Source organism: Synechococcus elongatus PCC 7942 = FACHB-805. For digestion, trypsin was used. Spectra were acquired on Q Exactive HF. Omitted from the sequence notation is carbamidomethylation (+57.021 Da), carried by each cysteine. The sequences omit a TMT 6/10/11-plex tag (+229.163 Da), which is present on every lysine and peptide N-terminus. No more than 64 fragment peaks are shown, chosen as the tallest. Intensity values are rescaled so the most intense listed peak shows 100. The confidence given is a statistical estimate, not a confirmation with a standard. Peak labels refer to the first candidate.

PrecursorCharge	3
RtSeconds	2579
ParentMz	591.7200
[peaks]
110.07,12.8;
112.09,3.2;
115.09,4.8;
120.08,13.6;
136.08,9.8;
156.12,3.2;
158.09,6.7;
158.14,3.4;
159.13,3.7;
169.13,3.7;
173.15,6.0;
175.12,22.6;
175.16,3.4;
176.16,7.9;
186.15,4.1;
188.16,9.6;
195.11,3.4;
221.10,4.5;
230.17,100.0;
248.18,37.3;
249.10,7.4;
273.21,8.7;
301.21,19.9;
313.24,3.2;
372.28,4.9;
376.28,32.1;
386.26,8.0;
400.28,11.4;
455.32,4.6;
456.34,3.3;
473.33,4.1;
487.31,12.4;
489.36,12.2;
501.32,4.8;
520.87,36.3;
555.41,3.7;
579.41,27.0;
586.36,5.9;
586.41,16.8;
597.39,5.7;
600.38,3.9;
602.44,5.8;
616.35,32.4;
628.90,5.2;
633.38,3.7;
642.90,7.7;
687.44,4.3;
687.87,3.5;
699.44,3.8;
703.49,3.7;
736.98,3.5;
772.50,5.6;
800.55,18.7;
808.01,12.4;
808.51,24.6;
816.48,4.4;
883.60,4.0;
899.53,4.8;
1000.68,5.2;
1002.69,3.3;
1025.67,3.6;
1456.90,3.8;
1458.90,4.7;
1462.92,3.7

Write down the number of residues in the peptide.
10 residues long.

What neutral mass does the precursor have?
Multiplying (m/z − 1.00728) by 3 gives a neutral mass of 1772.138 Da.

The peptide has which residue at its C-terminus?
Lysine, K.

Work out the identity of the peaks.
376.28 is y1; 489.36 is y2; 602.44 is y3; 703.49 is y4; 800.55 is y5; 579.41 is y6 2+; 687.44 is y8 2+; 736.98 is y9 2+; 301.21 is b1; 400.28 is b2; 501.32 is b3; 616.35 is b4; 487.31 is b5 2+; 586.36 is b7 2+; 642.90 is b8 2+; 699.44 is b9 2+; 273.21 is a1; 372.28 is a2; 473.33 is a3; 230.17 is intact tag

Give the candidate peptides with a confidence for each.
1. AVTDKPTLIK, 0.99

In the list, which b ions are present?
b1, b2, b3, b4, b5, b7, b8 and b9.

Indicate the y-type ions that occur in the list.
y1, y2, y3, y4, y5, y6, y8 and y9.

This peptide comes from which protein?
Transketolase (Synpcc7942_0538, Q31QU9), residues 240 to 249.